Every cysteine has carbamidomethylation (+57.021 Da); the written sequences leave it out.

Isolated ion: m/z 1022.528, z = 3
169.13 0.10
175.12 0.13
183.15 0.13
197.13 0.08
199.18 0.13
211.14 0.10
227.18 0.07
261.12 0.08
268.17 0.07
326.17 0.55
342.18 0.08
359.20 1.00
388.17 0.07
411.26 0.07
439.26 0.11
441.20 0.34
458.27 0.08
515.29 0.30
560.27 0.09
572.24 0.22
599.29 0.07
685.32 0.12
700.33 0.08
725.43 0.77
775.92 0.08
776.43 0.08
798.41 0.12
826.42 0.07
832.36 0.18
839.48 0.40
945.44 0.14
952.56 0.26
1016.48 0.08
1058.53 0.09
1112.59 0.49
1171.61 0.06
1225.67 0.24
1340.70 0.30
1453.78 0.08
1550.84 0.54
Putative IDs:
1. ILPVEDMPYLADGTPLDICLNPLGVPSR, 99%
Monoisotopic mass: 3064.5613 Da; Intensity explained: 91%; Bond coverage: 16 of 27
Interpreted peaks: {"169.13": "internal-PV-CO", "175.12": "y1", "183.15": "internal-LP-CO", "197.13": "internal-PV", "199.18": "a2", "211.14": "internal-LP", "227.18": "b2", "261.12": "internal-PY", "268.17": "internal-PLG", "326.17": "internal-PVE", "342.18": "y3-NH3", "359.20": "y3", "388.17": "internal-CLN", "439.26": "internal-LPVE", "441.20": "internal-PVED", "458.27": "y4", "515.29": "y5", "560.27": "internal-PYLAD", "572.24": "internal-PVEDM", "599.29": "internal-PLDIC", "725.43": "y7", "775.92": "y14^2", "776.43": "y14^2 13C", "798.41": "b7", "839.48": "y8", "952.56": "y9", "1058.53": "b9", "1112.59": "y10", "1171.61": "b10", "1225.67": "y11", "1340.70": "y12", "1453.78": "y13", "1550.84": "y14"}

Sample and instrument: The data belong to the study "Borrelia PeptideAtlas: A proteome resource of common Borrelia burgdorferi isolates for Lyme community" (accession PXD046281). The material is from Borreliella burgdorferi. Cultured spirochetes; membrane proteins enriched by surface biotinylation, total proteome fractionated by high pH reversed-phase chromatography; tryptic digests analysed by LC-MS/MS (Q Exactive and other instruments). Conditions of this sample: run type: fraction series; strain: B31-5A4; extract: total proteome, high pH reversed-phase fractionation; fraction: fraction 7.